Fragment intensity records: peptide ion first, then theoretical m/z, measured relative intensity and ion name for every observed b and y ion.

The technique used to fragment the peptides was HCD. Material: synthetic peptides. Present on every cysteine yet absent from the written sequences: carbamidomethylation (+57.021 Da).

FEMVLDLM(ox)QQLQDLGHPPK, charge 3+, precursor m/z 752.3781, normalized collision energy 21
277.118 | 628 (b2); 341.218 | 108 (y3); 408.159 | 252 (b3); 507.227 | 164 (b4); 620.311 | 54 (b5); 630.838 | 17 (y11++); 648.383 | 15 (y6); 704.356 | 51 (y12++)
735.338 | 29 (b6); 760.898 | 70 (y13++); 818.412 | 368 (y14++); 848.422 | 12 (b7); 874.954 | 890 (y15++); 924.488 | 429 (y16++); 990.008 | 999 (y17++); 1004.552 | 14 (y9)
1054.529 | 86 (y18++); 1055.011 | 71 (b18++)

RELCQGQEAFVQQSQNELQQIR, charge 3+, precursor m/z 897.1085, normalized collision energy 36
175.119 | 861 (y1); 399.235 | 266 (b3); 416.262 | 244 (y3); 544.320 | 559 (y4); 559.266 | 174 (b4); 657.404 | 252 (y5); 687.324 | 539 (b5); 744.346 | 249 (b6)
900.490 | 705 (y7); 1001.447 | 636 (b8); 1028.548 | 282 (y8); 1072.484 | 895 (b9); 1115.580 | 999 (y9); 1219.552 | 536 (b10); 1243.639 | 495 (y10); 1318.621 | 317 (b11)
1371.698 | 182 (y11)

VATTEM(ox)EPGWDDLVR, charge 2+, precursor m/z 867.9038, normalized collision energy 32
171.113 | 100 (b2); 175.119 | 67 (y1); 272.160 | 40 (b3); 274.187 | 33 (y2); 373.208 | 9 (b4); 387.271 | 86 (y3); 479.243 | 51 (y8++); 502.298 | 97 (y4)
543.764 | 2 (y9++); 617.325 | 95 (y5); 649.286 | 14 (b6); 681.803 | 2 (y11++); 732.327 | 12 (y12++); 778.329 | 19 (b7); 782.851 | 8 (y13++); 803.405 | 35 (y6)
818.370 | 8 (y14++); 860.426 | 75 (y7); 957.479 | 999 (y8); 1086.521 | 157 (y9); 1118.482 | 3 (b10); 1233.557 | 128 (y10); 1362.599 | 61 (y11); 1461.620 | 2 (b13)
1463.647 | 38 (y12); 1564.695 | 13 (y13); 1635.732 | 3 (y14)

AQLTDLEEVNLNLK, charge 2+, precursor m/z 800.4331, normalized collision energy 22
147.113 | 96 (y1); 200.103 | 999 (b2); 260.197 | 112 (y2); 313.187 | 451 (b3); 374.240 | 272 (y3); 414.235 | 234 (b4); 415.243 | 31 (y7++); 487.324 | 130 (y4)
529.262 | 190 (b5); 601.367 | 411 (y5); 642.346 | 292 (b6); 644.343 | 26 (y11++); 700.435 | 264 (y6); 700.885 | 386 (y12++); 764.914 | 80 (y13++); 771.388 | 200 (b7)
829.478 | 451 (y7); 900.431 | 143 (b8); 958.520 | 718 (y8); 999.499 | 195 (b9); 1071.604 | 305 (y9); 1113.542 | 54 (b10); 1186.631 | 479 (y10); 1226.626 | 112 (b11)
1287.679 | 728 (y11); 1340.669 | 37 (b12); 1400.763 | 449 (y12); 1453.753 | 46 (b13)

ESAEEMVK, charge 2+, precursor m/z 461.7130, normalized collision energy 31
147.113 | 897 (y1); 217.082 | 85 (b2); 246.181 | 657 (y2); 288.119 | 52 (b3); 353.676 | 83 (y6++); 377.222 | 543 (y3); 397.192 | 18 (y7++); 417.162 | 50 (b4)
506.264 | 987 (y4); 635.307 | 999 (y5); 706.344 | 758 (y6); 793.376 | 243 (y7)

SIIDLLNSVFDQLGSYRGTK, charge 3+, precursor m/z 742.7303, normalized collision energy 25
147.113 | 45 (y1); 201.123 | 363 (b2); 429.234 | 281 (b4); 505.275 | 45 (y9++); 542.318 | 147 (b5); 636.323 | 58 (y11++); 655.403 | 51 (b6); 685.857 | 89 (y12++)
711.378 | 35 (y6); 729.373 | 198 (y13++); 768.400 | 48 (y7); 786.394 | 696 (y14++); 842.936 | 683 (y15++); 899.478 | 344 (y16++); 956.992 | 999 (y17++); 1009.543 | 77 (y9)
1013.534 | 556 (y18++)

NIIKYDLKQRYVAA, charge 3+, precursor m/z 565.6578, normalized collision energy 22
161.092 | 69 (y2); 228.134 | 203 (b2); 260.160 | 7 (y3); 341.218 | 39 (b3); 354.195 | 7 (y6++); 418.243 | 37 (y7++); 474.785 | 999 (y8++); 494.795 | 15 (b8++)
532.298 | 9 (y9++); 558.824 | 7 (b9++); 579.325 | 15 (y5); 613.830 | 77 (y10++); 636.875 | 6 (b10++); 677.878 | 109 (y11++); 707.383 | 63 (y6); 718.406 | 22 (b11++)
734.420 | 599 (y12++); 747.404 | 290 (b6); 767.941 | 80 (b12++); 790.962 | 10 (y13++); 803.459 | 49 (b13++); 860.488 | 13 (b7); 988.583 | 6 (b8)

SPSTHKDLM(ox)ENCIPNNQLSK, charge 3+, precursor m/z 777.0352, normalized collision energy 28
147.113 | 13 (y1); 185.092 | 22 (b2); 234.145 | 40 (y2); 347.229 | 23 (y3); 400.717 | 126 (y7++); 457.259 | 10 (y8++); 507.240 | 29 (b9++); 510.231 | 11 (b5)
571.761 | 37 (b10++); 589.330 | 10 (y5); 628.782 | 104 (b11++); 703.373 | 25 (y6); 708.798 | 256 (b12++); 765.340 | 354 (b13++); 800.426 | 999 (y7); 866.437 | 24 (b8)
910.438 | 13 (y15++); 913.510 | 103 (y8); 927.909 | 9 (b16++); 978.967 | 45 (y16++); 991.938 | 25 (b17++); 1013.472 | 27 (b9); 1048.480 | 26 (b18++); 1073.007 | 39 (y18++)
1073.541 | 76 (y9); 1187.584 | 30 (y10); 1529.672 | 10 (b13)

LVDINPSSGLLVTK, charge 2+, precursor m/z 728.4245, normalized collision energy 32
147.113 | 280 (y1); 213.160 | 381 (b2); 248.160 | 98 (y2); 328.187 | 836 (b3); 347.229 | 97 (y3); 460.313 | 87 (y4); 555.314 | 226 (b5); 804.483 | 80 (y8)
901.535 | 999 (y9); 1015.578 | 456 (y10); 1128.662 | 129 (y11); 1243.689 | 280 (y12)

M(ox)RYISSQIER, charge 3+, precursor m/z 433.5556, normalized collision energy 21
175.119 | 101 (y1); 209.126 | 75 (y3++); 234.107 | 23 (b3++); 273.156 | 94 (y4++); 290.649 | 85 (b4++); 304.162 | 345 (y2); 316.672 | 191 (y5++); 334.165 | 367 (b5++)
360.188 | 100 (y6++); 377.681 | 52 (b6++); 417.246 | 999 (y3); 441.711 | 67 (b7++); 467.207 | 191 (b3); 498.253 | 15 (b8++); 498.261 | 15 (y8++); 545.304 | 480 (y4)
576.312 | 16 (y9++); 580.291 | 631 (b4); 632.336 | 477 (y5); 667.323 | 352 (b5); 719.368 | 312 (y6); 754.355 | 140 (b6); 882.414 | 137 (b7)

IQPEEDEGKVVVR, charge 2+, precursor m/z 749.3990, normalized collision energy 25
175.119 | 8 (y1); 242.150 | 182 (b2); 274.187 | 4 (y2); 373.256 | 9 (y3); 468.245 | 2 (b4); 472.324 | 9 (y4); 515.780 | 8 (y9++); 580.301 | 2 (y10++)
597.288 | 2 (b5); 600.419 | 2 (y5); 628.828 | 999 (y11++); 657.441 | 13 (y6); 692.857 | 27 (y12++); 712.315 | 4 (b6); 786.483 | 15 (y7); 841.357 | 2 (b7)
901.510 | 15 (y8); 1026.474 | 1 (b9); 1030.553 | 15 (y9); 1125.542 | 3 (b10); 1159.595 | 6 (y10); 1224.611 | 2 (b11); 1256.648 | 279 (y11); 1323.679 | 2 (b12)

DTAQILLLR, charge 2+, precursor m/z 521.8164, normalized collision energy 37
175.119 | 386 (y1); 217.082 | 341 (b2); 257.689 | 11 (y4++); 288.119 | 72 (b3); 288.203 | 211 (y2); 401.287 | 360 (y3); 416.178 | 100 (b4); 514.371 | 928 (y4)
529.262 | 31 (b5); 627.455 | 999 (y5); 642.346 | 5 (b6); 755.514 | 576 (y6); 826.551 | 520 (y7)